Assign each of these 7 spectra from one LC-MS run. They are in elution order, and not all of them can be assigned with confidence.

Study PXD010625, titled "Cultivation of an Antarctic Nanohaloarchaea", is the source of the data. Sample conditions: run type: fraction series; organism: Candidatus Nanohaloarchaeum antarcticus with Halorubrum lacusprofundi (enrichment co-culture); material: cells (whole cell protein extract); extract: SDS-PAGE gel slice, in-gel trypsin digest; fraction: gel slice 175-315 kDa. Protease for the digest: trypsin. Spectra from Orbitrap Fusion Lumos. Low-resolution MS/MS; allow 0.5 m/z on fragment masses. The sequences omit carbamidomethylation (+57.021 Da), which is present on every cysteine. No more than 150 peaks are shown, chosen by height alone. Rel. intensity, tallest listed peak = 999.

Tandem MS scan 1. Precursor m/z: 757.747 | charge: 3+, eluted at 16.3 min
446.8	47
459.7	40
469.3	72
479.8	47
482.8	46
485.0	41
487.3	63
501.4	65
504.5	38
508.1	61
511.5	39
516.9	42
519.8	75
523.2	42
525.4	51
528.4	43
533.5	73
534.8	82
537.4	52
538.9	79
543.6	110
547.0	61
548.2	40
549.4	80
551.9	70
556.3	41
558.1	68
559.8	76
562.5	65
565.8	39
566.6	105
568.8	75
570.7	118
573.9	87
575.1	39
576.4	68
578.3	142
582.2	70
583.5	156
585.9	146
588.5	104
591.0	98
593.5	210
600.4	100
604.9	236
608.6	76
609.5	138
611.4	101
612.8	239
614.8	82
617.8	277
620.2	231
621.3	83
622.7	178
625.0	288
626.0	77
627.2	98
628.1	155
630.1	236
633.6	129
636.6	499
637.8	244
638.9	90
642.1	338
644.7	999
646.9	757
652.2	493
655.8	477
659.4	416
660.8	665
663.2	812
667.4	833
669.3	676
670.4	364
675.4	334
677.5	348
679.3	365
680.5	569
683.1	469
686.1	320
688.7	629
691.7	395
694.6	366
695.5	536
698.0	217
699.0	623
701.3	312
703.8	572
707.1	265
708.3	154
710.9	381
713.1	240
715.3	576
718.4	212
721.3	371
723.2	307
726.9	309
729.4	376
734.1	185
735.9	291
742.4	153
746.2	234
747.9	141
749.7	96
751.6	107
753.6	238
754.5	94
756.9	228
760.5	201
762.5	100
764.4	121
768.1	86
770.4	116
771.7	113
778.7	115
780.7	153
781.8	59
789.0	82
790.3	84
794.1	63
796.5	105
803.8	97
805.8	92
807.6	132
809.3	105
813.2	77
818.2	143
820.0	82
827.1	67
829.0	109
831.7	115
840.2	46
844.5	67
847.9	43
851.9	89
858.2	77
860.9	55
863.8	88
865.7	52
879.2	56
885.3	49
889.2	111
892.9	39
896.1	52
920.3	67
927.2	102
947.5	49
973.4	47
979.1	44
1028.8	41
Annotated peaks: no ion series assigned
Peptide candidates: unassigned
Precursor neutral mass: 2270.219 Da

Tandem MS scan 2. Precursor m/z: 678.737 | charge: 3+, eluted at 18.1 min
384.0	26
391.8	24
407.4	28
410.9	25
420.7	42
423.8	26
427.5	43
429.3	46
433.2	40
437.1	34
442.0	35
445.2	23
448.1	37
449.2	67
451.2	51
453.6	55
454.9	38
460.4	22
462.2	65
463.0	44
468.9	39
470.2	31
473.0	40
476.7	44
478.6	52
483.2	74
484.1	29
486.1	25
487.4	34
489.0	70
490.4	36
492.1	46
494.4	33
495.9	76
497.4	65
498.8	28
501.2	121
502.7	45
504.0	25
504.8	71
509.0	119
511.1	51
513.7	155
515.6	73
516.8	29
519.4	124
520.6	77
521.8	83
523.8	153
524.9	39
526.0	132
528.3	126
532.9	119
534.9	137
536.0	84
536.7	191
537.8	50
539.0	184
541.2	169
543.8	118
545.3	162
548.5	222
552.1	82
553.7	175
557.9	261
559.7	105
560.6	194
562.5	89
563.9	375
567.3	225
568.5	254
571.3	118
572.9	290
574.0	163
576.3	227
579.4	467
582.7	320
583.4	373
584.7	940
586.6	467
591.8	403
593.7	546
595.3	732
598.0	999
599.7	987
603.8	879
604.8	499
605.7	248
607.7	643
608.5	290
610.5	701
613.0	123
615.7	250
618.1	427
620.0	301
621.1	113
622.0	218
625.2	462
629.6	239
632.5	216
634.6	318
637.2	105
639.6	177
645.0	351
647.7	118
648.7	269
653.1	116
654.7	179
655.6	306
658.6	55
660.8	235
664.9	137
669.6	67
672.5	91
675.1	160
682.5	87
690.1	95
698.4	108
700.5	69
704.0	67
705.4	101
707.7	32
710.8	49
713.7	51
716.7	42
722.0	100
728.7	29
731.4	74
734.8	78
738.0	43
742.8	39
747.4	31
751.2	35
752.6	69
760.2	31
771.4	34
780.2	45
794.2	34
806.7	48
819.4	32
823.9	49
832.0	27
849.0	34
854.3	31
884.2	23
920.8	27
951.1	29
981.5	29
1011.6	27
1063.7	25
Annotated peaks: no ion series assigned
Peptide candidates: no confident match
Precursor neutral mass: 2033.189 Da

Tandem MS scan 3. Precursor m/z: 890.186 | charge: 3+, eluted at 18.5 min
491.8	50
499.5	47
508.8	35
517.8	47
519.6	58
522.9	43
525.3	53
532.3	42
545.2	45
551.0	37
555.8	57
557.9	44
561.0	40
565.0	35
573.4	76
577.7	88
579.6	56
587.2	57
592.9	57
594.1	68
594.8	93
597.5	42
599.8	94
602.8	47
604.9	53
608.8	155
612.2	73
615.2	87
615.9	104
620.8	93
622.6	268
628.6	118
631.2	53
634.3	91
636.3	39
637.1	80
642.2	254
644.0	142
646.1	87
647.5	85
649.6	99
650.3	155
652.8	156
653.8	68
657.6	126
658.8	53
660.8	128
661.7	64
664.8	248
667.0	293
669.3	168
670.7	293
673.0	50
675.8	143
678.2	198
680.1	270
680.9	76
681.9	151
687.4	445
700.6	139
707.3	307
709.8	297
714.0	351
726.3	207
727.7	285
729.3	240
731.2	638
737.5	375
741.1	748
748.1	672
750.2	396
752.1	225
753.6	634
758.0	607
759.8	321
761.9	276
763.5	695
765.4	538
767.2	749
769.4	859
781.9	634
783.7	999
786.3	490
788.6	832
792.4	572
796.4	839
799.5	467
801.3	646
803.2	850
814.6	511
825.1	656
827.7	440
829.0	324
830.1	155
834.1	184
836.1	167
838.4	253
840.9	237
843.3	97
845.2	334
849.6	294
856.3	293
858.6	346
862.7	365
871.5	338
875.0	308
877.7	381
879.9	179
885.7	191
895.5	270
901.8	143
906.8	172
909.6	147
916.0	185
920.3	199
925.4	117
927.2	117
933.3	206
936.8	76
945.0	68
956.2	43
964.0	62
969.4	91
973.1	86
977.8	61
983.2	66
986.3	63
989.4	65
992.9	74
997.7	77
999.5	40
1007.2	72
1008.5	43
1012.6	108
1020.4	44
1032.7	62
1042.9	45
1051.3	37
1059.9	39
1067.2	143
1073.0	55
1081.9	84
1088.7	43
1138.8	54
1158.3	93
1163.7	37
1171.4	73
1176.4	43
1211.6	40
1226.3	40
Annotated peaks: no ion series assigned
Peptide candidates: no peptide assigned
Precursor neutral mass: 2667.536 Da

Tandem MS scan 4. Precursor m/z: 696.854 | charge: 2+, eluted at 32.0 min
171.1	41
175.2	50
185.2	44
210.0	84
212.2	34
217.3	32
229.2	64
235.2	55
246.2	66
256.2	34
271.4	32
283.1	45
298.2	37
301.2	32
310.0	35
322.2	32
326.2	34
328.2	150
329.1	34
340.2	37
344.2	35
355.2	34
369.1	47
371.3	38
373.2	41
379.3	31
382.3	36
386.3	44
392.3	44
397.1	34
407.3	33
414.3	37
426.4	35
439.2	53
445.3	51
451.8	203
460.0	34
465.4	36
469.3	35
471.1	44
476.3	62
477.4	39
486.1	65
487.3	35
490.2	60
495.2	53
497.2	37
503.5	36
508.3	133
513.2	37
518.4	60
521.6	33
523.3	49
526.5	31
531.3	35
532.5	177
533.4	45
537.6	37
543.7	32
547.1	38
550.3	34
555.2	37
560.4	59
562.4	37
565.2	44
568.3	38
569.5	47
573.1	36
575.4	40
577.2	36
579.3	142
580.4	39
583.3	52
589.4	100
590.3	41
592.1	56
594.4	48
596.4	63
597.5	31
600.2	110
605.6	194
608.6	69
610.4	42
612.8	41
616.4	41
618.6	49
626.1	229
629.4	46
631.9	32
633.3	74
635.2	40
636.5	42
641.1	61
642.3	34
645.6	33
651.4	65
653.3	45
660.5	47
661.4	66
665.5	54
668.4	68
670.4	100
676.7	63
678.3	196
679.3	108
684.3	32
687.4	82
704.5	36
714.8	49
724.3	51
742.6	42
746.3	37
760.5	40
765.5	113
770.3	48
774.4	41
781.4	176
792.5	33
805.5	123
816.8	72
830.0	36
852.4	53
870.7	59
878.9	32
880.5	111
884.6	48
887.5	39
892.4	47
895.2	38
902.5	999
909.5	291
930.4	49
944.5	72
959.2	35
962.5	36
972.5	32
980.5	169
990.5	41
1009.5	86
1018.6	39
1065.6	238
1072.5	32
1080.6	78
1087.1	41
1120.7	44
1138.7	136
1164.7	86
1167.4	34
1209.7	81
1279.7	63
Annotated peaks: y1 +R at 175.2 | y4 +SVD at 476.3 | y5 +I at 589.4 | y7 +SE at 805.5 | y8 +P at 902.5 | y8^2 at 451.8 | y9 +Y at 1065.6 | y10 +V at 1164.7 | y11 +D at 1279.7 | b2 +LD at 229.2 | b3 +V at 328.2 | y3-H2O at 371.3 | y5 M+1 at 590.3
Peptide candidates:
  LDVYPSEISVDR 95%
Monoisotopic mass: 1391.6933 Da
Intensity explained: 22%
Bond coverage: 8 of 11
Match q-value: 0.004
Precursor neutral mass: 1391.693 Da
Order not shown by the fragments: S6-E7, S9-D11

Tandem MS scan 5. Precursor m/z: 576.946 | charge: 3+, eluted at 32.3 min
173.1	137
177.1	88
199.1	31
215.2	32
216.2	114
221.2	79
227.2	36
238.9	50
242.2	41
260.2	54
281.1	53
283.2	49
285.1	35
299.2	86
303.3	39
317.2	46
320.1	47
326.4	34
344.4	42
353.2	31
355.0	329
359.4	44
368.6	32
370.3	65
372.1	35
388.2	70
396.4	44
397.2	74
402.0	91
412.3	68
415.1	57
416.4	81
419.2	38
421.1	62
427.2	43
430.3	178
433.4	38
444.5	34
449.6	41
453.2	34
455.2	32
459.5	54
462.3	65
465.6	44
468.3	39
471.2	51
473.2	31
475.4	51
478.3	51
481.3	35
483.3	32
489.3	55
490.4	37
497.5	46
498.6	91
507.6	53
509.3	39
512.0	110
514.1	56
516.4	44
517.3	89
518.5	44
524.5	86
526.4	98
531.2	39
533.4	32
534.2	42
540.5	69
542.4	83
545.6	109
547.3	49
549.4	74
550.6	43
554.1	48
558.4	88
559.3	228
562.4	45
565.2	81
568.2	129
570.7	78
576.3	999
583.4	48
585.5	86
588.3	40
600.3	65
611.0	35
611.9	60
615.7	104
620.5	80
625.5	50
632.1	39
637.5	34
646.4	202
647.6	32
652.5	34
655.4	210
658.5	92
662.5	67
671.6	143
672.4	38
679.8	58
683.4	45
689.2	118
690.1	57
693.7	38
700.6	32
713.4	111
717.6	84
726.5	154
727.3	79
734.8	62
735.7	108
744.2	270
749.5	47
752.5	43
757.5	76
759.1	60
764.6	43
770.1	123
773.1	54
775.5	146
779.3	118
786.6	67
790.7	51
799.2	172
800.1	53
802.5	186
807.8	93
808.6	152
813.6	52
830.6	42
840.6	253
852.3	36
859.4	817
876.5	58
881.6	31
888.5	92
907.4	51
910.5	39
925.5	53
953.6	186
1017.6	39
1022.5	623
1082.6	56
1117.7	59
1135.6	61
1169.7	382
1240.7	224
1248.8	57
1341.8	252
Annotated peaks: y4 at 388.2 | y11^2 at 568.2 | b5 at 524.5 | b10 at 1022.5 | b10^2 at 512.0 | b12 +AF at 1240.7 | b13 +T at 1341.8 | b13^2 at 671.6 | b15^2 +AG at 735.7 | b13-H2O^2 at 662.5
Peptide candidates:
  GGFFDAQSPDAFTAGLK 80%
  another sequence or form 20%
Precursor neutral mass: 1727.816 Da

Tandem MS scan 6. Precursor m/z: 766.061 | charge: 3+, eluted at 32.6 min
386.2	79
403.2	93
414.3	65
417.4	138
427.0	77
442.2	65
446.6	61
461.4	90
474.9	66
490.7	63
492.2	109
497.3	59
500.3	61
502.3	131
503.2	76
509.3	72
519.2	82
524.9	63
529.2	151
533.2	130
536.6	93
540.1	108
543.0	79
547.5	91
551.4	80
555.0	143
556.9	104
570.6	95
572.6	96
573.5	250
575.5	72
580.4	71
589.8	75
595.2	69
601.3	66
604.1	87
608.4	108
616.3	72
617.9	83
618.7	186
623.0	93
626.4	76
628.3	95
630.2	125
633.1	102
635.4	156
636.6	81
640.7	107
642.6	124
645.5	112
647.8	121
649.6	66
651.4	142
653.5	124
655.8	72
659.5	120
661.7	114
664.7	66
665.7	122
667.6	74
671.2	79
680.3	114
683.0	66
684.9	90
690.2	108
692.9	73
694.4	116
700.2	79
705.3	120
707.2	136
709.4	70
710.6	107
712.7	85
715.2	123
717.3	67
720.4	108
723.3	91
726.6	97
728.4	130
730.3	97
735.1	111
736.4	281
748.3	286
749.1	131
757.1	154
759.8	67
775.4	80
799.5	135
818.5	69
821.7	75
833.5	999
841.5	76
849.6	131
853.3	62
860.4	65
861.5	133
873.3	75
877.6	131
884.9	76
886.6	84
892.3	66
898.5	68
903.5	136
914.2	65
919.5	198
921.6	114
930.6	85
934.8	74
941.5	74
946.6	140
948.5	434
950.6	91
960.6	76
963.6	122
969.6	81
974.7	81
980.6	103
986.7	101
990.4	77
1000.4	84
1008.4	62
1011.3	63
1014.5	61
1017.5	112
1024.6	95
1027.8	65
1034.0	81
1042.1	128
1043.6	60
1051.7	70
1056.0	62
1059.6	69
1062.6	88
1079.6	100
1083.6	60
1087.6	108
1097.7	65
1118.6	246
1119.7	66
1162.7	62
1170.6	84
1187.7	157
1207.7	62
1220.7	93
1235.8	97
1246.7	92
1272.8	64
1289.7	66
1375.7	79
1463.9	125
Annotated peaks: y3 +NNR at 403.2 | y4 +V at 502.3 | y5 +A at 573.5 | y6 +Y at 736.4 | y7 +P at 833.5 | y7^2 at 417.4 | y8 +D at 948.5 | y10 +GL at 1118.6 | y11 +Q at 1246.7 | y12 +E at 1375.7 | y16^2 at 946.6 | b7 at 921.6 | b7^2 at 461.4 | b10 +EQG at 1235.8 | b12 +LD at 1463.9 | y9-H2O at 1043.6 | b7-H2O at 903.5 | y10 M+1 at 1119.7
Peptide candidates:
  LYKQFLQEQGLDPYAVNNR 99%
Monoisotopic mass: 2295.1648 Da
Intensity explained: 22%
Bond coverage: 11 of 18
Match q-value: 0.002
Precursor neutral mass: 2295.161 Da
Order not shown by the fragments: L1-K3, Q4-Q7, N17-R19

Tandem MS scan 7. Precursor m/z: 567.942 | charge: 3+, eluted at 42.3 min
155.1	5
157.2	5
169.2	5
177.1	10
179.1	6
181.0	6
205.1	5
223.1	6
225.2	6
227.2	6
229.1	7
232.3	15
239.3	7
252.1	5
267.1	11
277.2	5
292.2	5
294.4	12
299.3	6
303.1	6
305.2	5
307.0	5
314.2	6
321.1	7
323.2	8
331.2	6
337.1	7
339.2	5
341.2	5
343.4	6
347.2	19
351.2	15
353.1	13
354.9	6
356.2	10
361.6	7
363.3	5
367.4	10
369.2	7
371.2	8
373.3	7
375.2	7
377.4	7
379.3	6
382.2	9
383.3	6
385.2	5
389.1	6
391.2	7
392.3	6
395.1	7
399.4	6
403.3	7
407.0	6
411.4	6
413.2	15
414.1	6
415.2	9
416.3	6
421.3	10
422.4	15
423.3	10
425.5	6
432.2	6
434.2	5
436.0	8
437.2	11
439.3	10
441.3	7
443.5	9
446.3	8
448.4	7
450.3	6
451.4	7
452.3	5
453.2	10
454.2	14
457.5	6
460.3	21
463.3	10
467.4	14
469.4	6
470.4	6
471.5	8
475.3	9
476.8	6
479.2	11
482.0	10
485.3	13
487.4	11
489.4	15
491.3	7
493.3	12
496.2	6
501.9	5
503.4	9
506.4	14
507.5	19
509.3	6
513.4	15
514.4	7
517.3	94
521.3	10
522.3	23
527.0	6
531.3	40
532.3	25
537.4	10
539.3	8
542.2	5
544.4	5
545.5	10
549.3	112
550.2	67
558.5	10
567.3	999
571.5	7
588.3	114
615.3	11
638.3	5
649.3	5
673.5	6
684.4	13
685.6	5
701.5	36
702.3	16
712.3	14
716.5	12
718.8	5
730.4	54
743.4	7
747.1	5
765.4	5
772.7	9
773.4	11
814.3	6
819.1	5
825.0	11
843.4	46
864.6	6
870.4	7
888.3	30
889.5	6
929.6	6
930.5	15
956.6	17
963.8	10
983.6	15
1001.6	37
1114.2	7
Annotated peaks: no ion series assigned
Peptide candidates: no reliable match
Precursor neutral mass: 1700.804 Da